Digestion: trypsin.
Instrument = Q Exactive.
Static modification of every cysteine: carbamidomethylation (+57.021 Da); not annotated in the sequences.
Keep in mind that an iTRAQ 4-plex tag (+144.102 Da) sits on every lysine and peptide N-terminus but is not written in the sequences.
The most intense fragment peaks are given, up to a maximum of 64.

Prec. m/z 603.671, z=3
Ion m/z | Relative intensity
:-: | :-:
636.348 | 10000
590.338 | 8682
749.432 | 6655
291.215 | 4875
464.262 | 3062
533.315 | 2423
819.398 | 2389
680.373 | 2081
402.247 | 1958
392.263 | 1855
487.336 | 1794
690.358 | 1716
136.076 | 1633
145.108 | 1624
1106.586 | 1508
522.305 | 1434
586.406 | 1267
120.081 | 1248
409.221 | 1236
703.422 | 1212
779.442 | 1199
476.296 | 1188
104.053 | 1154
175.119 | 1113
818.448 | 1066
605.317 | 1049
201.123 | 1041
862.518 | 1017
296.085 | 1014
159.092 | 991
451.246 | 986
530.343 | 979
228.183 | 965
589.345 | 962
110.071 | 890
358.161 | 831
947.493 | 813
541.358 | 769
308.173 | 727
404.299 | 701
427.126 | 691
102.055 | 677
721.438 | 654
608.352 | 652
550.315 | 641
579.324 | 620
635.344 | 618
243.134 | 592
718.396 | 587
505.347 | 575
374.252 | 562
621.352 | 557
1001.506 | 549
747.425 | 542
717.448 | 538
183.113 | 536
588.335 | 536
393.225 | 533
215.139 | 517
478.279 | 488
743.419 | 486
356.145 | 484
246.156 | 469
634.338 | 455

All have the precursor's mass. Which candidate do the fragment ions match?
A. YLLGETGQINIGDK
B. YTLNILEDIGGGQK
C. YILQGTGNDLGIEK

Candidate B, YTLNILEDIGGGQK. b and y ions matched in the spectrum: 3 for A, 14 for B and 2 for C.

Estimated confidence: confident
Fragment ions:
immonium E: 102.06
immonium Y: 136.08
cleaved tag: 145.11
int(TL): 215.14
int(LE): 243.13
y_1: 291.22
b_1: 308.17
int(LED): 358.16
y_2-NH3: 402.25
b_2: 409.22
y_3: 476.30
b_3: 522.31
y_4: 533.32
y_5: 590.34
a_4: 608.35
y_11-H2O(2+): 635.34
b_4: 636.35
y_6: 703.42
a_5: 721.44
b_5: 749.43
y_7: 818.45
b_6: 862.52
y_8: 947.49
b_8: 1106.59